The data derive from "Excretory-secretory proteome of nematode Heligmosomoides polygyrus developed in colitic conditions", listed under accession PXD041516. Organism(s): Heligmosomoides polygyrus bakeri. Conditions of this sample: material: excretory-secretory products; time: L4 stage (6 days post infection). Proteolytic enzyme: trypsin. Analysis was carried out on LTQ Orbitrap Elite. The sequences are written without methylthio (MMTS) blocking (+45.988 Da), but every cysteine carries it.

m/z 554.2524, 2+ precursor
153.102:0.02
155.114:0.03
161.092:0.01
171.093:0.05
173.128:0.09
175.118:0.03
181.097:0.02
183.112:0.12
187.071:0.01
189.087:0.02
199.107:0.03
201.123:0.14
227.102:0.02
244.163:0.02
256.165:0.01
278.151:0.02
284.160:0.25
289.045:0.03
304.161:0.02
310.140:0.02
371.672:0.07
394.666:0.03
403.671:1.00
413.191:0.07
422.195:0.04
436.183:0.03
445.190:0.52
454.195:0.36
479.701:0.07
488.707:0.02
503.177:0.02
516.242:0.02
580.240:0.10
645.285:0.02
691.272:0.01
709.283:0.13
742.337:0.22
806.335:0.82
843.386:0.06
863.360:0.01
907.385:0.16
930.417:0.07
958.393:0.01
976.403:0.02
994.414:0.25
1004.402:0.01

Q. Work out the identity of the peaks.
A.
| m/z | ion |
|---|---|
| 161.092 | int. ST-CO |
| 173.128 | a2 |
| 175.118 | y1 |
| 181.097 | int. TP-H2O |
| 183.112 | b2-H2O |
| 189.087 | int. ST |
| 199.107 | int. TP |
| 201.123 | b2 |
| 227.102 | int. PE |
| 284.160 | b3-H2O |
| 304.161 | y2 |
| 371.672 | y6-CH4SO²⁺ |
| 394.666 | y6-H2O²⁺ |
| 403.671 | y6²⁺ |
| 422.195 | y7-CH4SO²⁺ |
| 445.190 | y7-H2O²⁺ |
| 454.195 | y7²⁺ |
| 488.707 | y8-H2O²⁺ |
| 503.177 | int. PEEM[+15.9949] |
| 516.242 | y4-CH4SO |
| 580.240 | y4 |
| 645.285 | y5-CH4SO |
| 691.272 | y5-H2O |
| 709.283 | y5 |
| 742.337 | y6-CH4SO |
| 806.335 | y6 |
| 843.386 | y7-CH4SO |
| 907.385 | y7 |
| 930.417 | y8-CH4SO |
| 976.403 | y8-H2O |
| 994.414 | y8 |

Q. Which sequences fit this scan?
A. ISTPEEM[+15.9949]ER
Conf.: secure

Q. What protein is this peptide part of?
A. F-BAR domain-containing protein (HPBE_LOCUS9834, A0A3P7ZEG5), residues 216 to 224.

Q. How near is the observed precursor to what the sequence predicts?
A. Since the calculated m/z is 554.2530, the error works out to -1.0 ppm.

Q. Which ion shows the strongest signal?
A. The peak at m/z 403.671 is assigned to y6²⁺, which represents the last 6 residues (PEEMER), charge 2+.